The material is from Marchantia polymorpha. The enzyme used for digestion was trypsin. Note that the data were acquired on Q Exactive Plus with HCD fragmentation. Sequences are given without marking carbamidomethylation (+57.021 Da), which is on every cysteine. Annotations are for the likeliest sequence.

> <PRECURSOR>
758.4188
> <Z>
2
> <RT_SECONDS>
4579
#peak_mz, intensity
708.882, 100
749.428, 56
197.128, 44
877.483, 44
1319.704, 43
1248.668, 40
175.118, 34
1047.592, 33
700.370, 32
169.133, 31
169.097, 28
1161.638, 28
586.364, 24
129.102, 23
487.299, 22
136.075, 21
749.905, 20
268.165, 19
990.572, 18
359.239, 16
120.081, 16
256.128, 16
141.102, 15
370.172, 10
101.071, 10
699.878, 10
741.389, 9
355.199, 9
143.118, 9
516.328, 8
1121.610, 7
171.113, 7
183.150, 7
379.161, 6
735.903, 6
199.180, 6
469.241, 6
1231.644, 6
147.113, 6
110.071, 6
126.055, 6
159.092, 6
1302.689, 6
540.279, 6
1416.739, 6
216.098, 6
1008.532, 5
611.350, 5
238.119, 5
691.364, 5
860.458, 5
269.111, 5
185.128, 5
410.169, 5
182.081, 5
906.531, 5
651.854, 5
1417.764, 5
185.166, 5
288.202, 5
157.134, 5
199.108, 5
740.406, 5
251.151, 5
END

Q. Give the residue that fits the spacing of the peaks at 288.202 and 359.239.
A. The spacing comes out at 71.037. That corresponds to alanine (A), residue mass 71.037.

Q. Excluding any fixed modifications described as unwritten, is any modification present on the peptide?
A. No modifications to list.

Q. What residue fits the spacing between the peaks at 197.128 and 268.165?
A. They sit 71.037 apart, and that matches alanine (A) (residue mass 71.037).

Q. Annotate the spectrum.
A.
101.071 imm Q
136.075 imm Y
141.102 PA-CO internal
143.118 GL-CO internal
157.134 AL-CO internal
169.097 PA internal
169.133 a2
171.113 GL internal
175.118 y1
185.128 AL internal
197.128 b2
238.119 PAS-H2O internal
256.128 PAS internal
268.165 b3
288.202 y2
355.199 b4
359.239 y3
370.172 PASN internal
469.241 b5
487.299 y4
540.279 PASNGL internal
586.364 y5
699.878 y13-H2O(2+)
700.370 y13-NH3(2+)
708.882 y13(2+)
749.428 y6
749.905 prec-NH3(2+)
860.458 y7-NH3
877.483 y7
990.572 y8
1047.592 y9
1161.638 y10
1231.644 y11-NH3
1248.668 y11
1302.689 y12-NH3
1319.704 y12

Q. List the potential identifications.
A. VPASNGLQYVQALR (confident)